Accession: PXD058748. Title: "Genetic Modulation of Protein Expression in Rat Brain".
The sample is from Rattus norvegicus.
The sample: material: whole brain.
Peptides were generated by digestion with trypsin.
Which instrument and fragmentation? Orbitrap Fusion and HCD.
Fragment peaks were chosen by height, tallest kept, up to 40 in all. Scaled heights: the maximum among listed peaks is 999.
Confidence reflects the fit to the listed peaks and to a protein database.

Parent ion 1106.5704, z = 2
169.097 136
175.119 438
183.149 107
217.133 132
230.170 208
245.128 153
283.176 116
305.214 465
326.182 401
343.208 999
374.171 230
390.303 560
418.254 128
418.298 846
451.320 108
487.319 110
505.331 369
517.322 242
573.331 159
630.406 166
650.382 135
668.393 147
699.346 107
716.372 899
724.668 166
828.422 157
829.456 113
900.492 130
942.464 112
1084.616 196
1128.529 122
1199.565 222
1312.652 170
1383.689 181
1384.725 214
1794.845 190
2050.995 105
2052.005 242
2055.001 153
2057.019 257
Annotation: {"343.208": "y3", "716.372": "y6", "418.298": "b1", "390.303": "a1", "305.214": "intact tag", "175.119": "y1", "326.182": "y3-NH3", "505.331": "b2", "374.171": "int. PFE", "1199.565": "b9", "1384.725": "y14", "1084.616": "y10", "1794.845": "y17", "1383.689": "b11", "1312.652": "b10", "828.422": "b4", "245.128": "int. PF", "668.393": "b3", "169.097": "int. PA", "650.382": "b3-H2O", "217.133": "int. PF-CO", "900.492": "y8", "1128.529": "b8", "829.456": "y7", "942.464": "b6", "487.319": "b2-H2O", "699.346": "y6-NH3"}
Best match: (+304.21)-LSYC(+57.02)GGGEALAIPFEPAR (confidence 0.99)
Elemental formula: C93[13C]7H155N23[15N]2O29S; Cleavages seen: 12 of 17; Source protein: UPF0598 protein C8orf82 homolog (Q642A4); Organism: Rattus norvegicus; Observed mass: 2211.126 Da; Order taken from the database: G7-E8, P13-E15, P16-A17